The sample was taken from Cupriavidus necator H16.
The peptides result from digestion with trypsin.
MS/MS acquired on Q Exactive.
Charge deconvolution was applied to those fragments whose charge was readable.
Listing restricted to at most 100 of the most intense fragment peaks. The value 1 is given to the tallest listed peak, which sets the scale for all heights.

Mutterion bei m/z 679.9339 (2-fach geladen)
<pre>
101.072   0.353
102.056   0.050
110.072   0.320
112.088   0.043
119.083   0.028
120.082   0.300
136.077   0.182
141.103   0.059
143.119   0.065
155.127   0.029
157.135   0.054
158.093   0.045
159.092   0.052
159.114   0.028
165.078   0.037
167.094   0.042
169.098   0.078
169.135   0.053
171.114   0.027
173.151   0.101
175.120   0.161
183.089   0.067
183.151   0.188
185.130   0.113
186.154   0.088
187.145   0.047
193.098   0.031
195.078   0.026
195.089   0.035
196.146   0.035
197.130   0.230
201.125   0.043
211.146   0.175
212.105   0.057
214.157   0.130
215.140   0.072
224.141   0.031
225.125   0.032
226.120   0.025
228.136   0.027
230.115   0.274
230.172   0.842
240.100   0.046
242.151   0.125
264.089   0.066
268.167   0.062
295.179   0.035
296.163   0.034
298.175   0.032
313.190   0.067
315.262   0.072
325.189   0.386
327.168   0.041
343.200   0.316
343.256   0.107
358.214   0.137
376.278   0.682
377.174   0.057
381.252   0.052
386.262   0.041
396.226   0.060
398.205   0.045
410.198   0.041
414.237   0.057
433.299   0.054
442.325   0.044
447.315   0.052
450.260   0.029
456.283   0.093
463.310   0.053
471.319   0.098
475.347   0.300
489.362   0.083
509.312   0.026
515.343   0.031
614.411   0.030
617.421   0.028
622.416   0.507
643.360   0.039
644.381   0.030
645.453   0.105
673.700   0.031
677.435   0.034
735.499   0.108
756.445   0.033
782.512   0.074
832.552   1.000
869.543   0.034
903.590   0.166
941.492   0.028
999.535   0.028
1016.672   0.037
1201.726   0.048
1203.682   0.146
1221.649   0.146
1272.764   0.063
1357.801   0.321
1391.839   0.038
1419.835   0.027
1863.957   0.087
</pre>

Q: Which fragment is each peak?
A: 101.072: Q immonium, 120.082: F immonium, 187.145: a2+, 197.130: b2-H2O+, 215.140: b2+, 230.172: tag ion, 313.190: int(QLA), 325.189: b3-H2O+, 343.200: b3+, 358.214: int(PIF), 376.278: y1+, 414.237: int(TQLA), 456.283: b4+, 475.347: y2+, 509.312: b5-H2O+, 622.416: y3+, 735.499: y4+, 832.552: y5+, 903.590: y6+, 1016.672: y7+

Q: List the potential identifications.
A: LTQLAPIFVK(+229.16)
Certainty: 0.99

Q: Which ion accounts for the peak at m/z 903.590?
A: At m/z 903.590 the ion is y6+, which denotes the last 6 residues (APIFVK), charge 1+.

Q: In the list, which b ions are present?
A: b2, b3 and b4.

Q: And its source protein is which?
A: Glutathione S-transferase (sspA, Q0K6A8), residues 131 to 140.

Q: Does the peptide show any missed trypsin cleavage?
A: Zero missed sites.